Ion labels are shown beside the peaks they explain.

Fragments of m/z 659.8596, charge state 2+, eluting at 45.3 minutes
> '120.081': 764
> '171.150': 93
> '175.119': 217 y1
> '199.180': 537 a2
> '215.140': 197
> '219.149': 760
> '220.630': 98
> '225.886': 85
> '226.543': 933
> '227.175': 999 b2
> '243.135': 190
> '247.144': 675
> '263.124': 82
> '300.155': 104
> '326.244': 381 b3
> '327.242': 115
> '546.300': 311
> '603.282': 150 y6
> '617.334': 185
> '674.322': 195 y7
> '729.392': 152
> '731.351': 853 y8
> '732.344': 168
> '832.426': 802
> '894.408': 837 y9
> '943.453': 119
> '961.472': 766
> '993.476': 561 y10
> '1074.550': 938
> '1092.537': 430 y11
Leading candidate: LIVVYGAGGQADR (firm)
Modified residues: none | Formula: C58H95N17O18 | Theoretical neutral mass: 1317.7041 Da | Error: +0.4 ppm | Intensity explained: 41% | Bonds covered: 7 of 12 | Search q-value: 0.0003 | Observed mass: 1317.705 Da | Order not fixed by the main ion series: G8-D12
Probably mixed in: FVIETNAGNTVR (2+), giving b2 247.144, y5 546.300, y6 617.334, b8 832.426, y9 961.472, y10 1074.550

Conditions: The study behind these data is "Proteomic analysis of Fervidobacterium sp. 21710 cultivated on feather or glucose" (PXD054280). Sample conditions: organism: Fervidobacterium sp; strain: DSM 21710; genome: CP126500. Cleaved with trypsin. Tandem mass spectra were obtained on Orbitrap Exploris 480.